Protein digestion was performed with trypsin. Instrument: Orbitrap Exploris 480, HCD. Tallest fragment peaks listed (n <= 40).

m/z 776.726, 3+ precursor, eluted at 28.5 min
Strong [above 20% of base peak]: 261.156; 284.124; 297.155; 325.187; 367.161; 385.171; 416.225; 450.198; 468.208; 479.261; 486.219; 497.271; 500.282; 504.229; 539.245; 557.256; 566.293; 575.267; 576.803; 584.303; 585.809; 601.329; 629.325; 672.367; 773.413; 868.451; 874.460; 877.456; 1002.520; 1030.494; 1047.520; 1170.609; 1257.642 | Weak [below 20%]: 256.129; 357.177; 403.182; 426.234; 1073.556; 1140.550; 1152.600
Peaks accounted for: 261.156 -> y3 +GGK | 500.282 -> y6 +PAA | 601.329 -> y7 +T | 672.367 -> y8 +A | 773.413 -> y9 +T | 874.460 -> y10 +T | 1002.520 -> y11 +Q | 1073.556 -> y12 +A | 1170.609 -> y13 +P | 585.809 -> y13++ | 1257.642 -> y14 +S | 629.325 -> y14++ | 877.456 -> y19++ | 403.182 -> b4 | 504.229 -> b5 +T | 575.267 -> b6 +A | 584.303 -> y7-NH3 | 1152.600 -> y13-H2O | 576.803 -> y13-H2O++ | 868.451 -> y19-H2O++ | 284.124 -> b3-H2O | 385.171 -> b4-H2O | 486.219 -> b5-H2O | 557.256 -> b6-H2O | 1140.550 -> b12-H2O | 256.129 -> internal ASP | 297.155 -> internal PAQ | 325.187 -> internal PVQ | 357.177 -> internal TASP | 426.234 -> internal PVQT | 497.271 -> internal PVQTA
Best match: ETATTAPVQTASPAQTTATPAAGGK
Estimated confidence: 0.99
Mods: none
Chemical formula: C97H162N28O38
Theoretical neutral mass: 2327.1605 Da
Precursor neutral mass: 2327.156 Da
Residues whose order the peaks leave open: E1-T4, P7-A11, P20-A22, G23-K25